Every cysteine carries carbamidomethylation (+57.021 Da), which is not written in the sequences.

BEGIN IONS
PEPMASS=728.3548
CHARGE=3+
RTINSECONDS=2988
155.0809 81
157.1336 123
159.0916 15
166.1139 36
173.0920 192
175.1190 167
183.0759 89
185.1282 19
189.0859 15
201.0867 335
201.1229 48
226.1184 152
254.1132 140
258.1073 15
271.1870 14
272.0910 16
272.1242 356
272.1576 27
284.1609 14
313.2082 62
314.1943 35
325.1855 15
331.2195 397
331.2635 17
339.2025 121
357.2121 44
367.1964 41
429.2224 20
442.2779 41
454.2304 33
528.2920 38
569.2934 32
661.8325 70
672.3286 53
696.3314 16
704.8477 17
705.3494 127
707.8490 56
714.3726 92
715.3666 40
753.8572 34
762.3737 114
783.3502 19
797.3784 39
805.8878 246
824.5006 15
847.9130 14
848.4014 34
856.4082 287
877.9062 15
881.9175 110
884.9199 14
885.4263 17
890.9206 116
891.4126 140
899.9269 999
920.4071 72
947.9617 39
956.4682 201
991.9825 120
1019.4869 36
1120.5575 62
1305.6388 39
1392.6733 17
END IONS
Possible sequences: {"EAAISTSNSGQGYSVWVDRR": "99%"}
Molecular formula: C92H143N29O33
Theoretical neutral mass: 2182.0403 Da
Precursor error: +1.0 ppm
Matched intensity: 82%
Cleavages seen: 11 of 19
From protein: Glucosylceramidase (DPMN_085471, A0A9D4BLY6)
Organism: Dreissena polymorpha
Measured neutral mass: 2182.043 Da
Ions assigned:
ion	m/z
int(AI-CO)	157.13
imm. W	159.09
y2++	166.11
a2	173.09
y1	175.12
b2-H2O	183.08
int(AI)	185.13
int(ST)	189.09
b2	201.09
int(IS)	201.12
b3-H2O	254.11
b3	272.12
y2-H2O	313.21
y2-NH3	314.19
y2	331.22
b4-H2O	367.20
y3-NH3	429.22
b5-H2O	454.23
y4-NH3	528.29
y9++	569.29
y11++	661.83
y12++	705.35
y5-NH3	714.37
y13-NH3++	753.86
y13++	762.37
y14-NH3++	797.38
y14++	805.89
y15++	856.41
y16-H2O++	890.92
y16-NH3++	891.41
y16++	899.93
y17-NH3++	947.96
y17++	956.47
y18++	991.98
y9-NH3	1120.56
y11-NH3	1305.64
y12-NH3	1392.67

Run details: The sample was obtained from Dreissena polymorpha. The digestion used trypsin. Instrument used: Q Exactive HF.